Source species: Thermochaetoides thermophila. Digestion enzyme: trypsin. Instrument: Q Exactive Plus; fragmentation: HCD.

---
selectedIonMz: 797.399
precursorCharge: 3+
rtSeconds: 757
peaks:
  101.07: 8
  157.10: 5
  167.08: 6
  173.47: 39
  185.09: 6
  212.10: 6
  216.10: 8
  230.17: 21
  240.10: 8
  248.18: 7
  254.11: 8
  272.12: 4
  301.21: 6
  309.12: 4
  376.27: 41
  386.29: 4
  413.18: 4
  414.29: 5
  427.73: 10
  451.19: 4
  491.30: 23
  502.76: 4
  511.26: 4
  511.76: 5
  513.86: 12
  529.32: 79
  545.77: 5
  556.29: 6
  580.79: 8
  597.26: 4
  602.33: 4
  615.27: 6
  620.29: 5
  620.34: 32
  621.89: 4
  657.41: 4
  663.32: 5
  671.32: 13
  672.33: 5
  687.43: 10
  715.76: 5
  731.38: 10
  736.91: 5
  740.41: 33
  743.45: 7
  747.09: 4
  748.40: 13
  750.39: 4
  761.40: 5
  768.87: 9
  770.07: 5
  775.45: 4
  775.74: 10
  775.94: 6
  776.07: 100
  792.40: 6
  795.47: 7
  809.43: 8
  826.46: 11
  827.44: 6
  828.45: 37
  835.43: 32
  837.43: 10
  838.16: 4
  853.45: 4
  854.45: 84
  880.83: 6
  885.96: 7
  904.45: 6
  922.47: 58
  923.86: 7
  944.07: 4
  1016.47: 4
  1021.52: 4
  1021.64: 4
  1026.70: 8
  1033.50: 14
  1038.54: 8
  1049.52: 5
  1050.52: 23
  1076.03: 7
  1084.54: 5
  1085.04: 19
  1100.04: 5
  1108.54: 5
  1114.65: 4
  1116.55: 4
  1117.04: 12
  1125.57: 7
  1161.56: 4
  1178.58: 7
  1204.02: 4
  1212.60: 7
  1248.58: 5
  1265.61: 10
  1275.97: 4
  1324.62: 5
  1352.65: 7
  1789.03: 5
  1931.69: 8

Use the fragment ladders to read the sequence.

The precursor ion at m/z 797.399 carries charge 3+, so its neutral mass is 2389.175 Da.

With water plus a proton (19.018) as the starting point, the y ladder from the C-terminus reads:
y1 376.27: +357.25 = K(+229.16)
y2 491.30: +115.03 = D
y3 620.34: +129.04 = E
y4 748.40: +128.06 = Q
y5 835.43: +87.03 = S
y6 922.47: +87.04 = S
y7 1050.52: +128.05 = Q
y8 1178.58: +128.06 = Q
y9 1265.61: +87.03 = S
y10 1352.65: +87.04 = S
Whole peptide (MH+) minus the last y ion: 1037.53 = an unread stretch

The b-ion series, read from the N-terminus, with a start of 1.007 (one proton):
b1 301.21: +300.20 = A with the terminal +229.16
b2 414.29: +113.08 = L/I
b3 529.32: +115.03 = D
b5 740.41: +211.09 = a gap that fits N + P (order open)
b6 854.45: +114.04 = N
b8 1038.54: +184.09 = a gap that fits P + S (order open)
b9 1125.57: +87.03 = S
b10 1212.60: +87.03 = S

These singly charged ions give only part of the sequence: (tmt)-ALD{211.09}N{184.09}SSQQSSQEDK(tmt). I and L are not distinguished.

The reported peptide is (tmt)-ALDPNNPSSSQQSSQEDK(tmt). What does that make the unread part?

211.09 Da is PN, whose residues add up to 211.096.
184.09 Da is PS, whose residues add up to 184.085.
Peptide mass: 2389.176 Da (calculated).

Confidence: secure
Assignments: b6 854.45, b3 529.32, y6 922.47, y1 376.27, b5 740.41, y5 835.43, y3 620.34, y2 491.30, y7 1050.52, whole tag 230.17, y7-17 1033.50, y4 748.40, a6 826.46, b6-17 837.43, y9 1265.61, y4-17 731.38, y12^2+ 768.87, int. SQ 216.10, b8 1038.54, int. PSS-18 254.11, y8-18^2+ 580.79, immonium Q 101.07, b9 1125.57, y10 1352.65, b10 1212.60, y8 1178.58, y6-18 904.45, int. PSSSQQ 615.27, b1 301.21, int. PS-18 167.08, int. PN 212.10, int. PS 185.09, int. PS-28 157.10, y9-17 1248.58, b2 414.29, b9-17 1108.54, y3-18 602.33, int. NNPS 413.18, b8-17 1021.52, int. PSS 272.12, y8-17 1161.56, a2 386.29, int. PNNPSS 597.26